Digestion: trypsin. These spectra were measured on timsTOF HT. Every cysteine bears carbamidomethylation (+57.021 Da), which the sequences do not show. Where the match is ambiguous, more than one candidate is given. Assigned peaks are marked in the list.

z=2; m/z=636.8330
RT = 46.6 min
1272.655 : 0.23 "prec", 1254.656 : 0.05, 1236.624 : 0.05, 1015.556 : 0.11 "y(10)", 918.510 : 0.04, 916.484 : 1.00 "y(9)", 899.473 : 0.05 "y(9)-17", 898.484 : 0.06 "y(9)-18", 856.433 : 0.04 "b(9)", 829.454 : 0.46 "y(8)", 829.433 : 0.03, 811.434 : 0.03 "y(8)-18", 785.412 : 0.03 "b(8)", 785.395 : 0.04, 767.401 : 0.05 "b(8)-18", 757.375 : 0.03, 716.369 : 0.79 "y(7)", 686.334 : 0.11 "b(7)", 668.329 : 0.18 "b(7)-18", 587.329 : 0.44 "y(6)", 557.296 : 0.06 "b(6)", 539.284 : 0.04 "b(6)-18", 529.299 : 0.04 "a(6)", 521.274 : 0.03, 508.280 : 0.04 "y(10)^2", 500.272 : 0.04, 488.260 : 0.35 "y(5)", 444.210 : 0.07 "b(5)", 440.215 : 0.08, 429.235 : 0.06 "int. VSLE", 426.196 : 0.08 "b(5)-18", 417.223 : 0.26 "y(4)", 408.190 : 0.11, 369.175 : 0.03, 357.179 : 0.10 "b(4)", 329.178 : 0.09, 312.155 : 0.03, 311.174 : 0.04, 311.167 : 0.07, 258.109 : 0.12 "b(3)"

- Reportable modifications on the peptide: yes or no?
  No.

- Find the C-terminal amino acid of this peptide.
  Arginine (R).

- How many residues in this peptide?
  A total of 13 residues.

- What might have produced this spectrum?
  1) EGAVSLEVAGQGR (very strong)

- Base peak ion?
  The ion y(9) gives the peak at m/z 916.484; it corresponds to the last 9 residues (SLEVAGQGR), charge 1+.

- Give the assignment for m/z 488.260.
  The ion observed at m/z 488.260 is y(5). It represents the last 5 residues (AGQGR), charge 1+.

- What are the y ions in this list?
  y4, y5, y6, y7, y8, y9 and y10.